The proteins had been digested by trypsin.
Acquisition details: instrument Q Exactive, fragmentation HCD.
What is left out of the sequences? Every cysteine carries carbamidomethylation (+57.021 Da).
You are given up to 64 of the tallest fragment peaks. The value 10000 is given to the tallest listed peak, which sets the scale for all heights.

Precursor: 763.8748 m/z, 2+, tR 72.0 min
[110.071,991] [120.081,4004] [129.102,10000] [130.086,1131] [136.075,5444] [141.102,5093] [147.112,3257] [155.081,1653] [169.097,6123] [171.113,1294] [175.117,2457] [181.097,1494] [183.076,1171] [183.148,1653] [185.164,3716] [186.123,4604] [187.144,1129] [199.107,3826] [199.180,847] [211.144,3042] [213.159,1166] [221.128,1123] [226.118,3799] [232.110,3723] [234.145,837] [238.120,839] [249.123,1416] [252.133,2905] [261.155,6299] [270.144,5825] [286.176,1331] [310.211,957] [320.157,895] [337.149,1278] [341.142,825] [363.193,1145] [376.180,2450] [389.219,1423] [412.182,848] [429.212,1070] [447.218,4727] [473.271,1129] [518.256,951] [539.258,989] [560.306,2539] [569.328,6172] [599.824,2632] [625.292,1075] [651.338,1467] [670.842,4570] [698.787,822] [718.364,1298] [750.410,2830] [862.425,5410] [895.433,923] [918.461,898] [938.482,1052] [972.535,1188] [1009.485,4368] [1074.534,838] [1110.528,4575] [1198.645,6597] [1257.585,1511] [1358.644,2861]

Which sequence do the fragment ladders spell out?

The 2+ precursor at m/z 763.8748 corresponds to a neutral mass of 1525.735 Da.

The y-ion series, read from the C-terminus, with a start of 19.018 (water plus a proton):
y1 147.112: +128.094 = K
y2 261.155: +114.043 = N
y3 376.180: +115.025 = D
y4 447.218: +71.038 = A
y5 560.306: +113.088 = L/I
y7 718.364: +158.058 = a gap that may be A + S, or G + T (this step gives no order)
y9 862.425: +144.061 = a gap that may be G + S (this step gives no order)
y10 1009.485: +147.060 = F
y11 1110.528: +101.043 = T
y13 1358.644: +248.116 = a gap that may be F + T (this step gives no order)
Intact peptide (MH+) less the final y ion: 168.10 = a gap that may be A + P (this step gives no order)

b series from the N-terminal end, starting value H+ (1.007):
b2 169.097: +168.090 = a gap that may be A + P (this step gives no order)
b3 270.144: +101.047 = T
b5 518.256: +248.112 = a gap that may be F + T (this step gives no order)

Between the cleavages of b 270.144 and y 1110.528, by the precursor mass: 147.08 = F

What the steps support is {168.090}TFTF{144.061}{158.058}LADNK; they leave the rest open. Read L as L or I.

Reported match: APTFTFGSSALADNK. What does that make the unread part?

AP weighs 168.090, for the gap of 168.090.
GS weighs 144.053, for the gap of 144.061.
SA weighs 158.069, for the gap of 158.058.
Its calculated mass is 1525.741 Da, and the precursor gives 1525.735.

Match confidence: firm
Ion assignments: 129.102 is y1-H2O, 261.155 is y2, 169.097 is b2, 270.144 is b3, 862.425 is y9, 141.102 is a2, 447.218 is y4, 1110.528 is y11, 1009.485 is y10, 120.081 is imm F, 147.112 is y1, 252.133 is b3-H2O, 1358.644 is y13, 560.306 is y5, 376.180 is y3, 718.364 is y7, 130.086 is y1-NH3, 429.212 is y4-H2O, 518.256 is b5